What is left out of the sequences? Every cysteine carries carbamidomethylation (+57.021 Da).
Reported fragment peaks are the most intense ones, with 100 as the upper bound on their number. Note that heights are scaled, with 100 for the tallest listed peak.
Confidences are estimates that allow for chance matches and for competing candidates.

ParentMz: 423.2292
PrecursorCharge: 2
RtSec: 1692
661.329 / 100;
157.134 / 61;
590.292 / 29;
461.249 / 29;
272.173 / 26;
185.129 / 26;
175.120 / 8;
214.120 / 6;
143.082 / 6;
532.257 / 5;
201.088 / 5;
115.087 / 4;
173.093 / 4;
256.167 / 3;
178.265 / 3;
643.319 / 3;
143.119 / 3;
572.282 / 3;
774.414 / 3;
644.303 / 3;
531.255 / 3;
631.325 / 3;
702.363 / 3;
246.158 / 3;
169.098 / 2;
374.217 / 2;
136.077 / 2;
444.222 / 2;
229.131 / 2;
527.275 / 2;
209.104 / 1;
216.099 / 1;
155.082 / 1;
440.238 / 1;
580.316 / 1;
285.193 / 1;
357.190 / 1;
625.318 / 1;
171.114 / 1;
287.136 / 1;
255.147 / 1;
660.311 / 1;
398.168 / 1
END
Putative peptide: ALAESQAR, probability 99%
Modified residues: none; Elemental formula: C34H60N12O13; Calculated monoisotopic mass: 844.4403 Da; Precursor mass error: +4.2 ppm; Bond coverage: 7 of 7; Protein match: Translation initiation factor IF-2 (infB, Q2KDZ5); Protein's organism: Rhizobium etli; Measured neutral mass: 844.444 Da
Identified fragments: 157.134 [a(2)], 173.093 [internal AE-CO], 175.120 [y(1)], 185.129 [b(2)], 201.088 [internal AE], 216.099 [internal SQ], 229.131 [y(2)-NH3], 246.158 [y(2)], 256.167 [b(3)], 287.136 [y(5)-NH3^2+], 357.190 [y(3)-NH3], 374.217 [y(3)], 444.222 [y(4)-NH3], 461.249 [y(4)], 572.282 [y(5)-H2O], 590.292 [y(5)], 643.319 [y(6)-H2O], 644.303 [y(6)-NH3], 661.329 [y(6)], 774.414 [y(7)]

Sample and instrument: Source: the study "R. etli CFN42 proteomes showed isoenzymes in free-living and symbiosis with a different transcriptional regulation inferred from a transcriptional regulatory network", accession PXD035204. Species sampled: Rhizobium etli CFN 42. Recorded for this sample: strain: CFN42; material: bacteroids from root nodules; setting: symbiosis with Phaseolus vulgaris; time: 18 days post-inoculation. The digestion used trypsin. The instrument in this experiment was LTQ; ions were fragmented by HCD.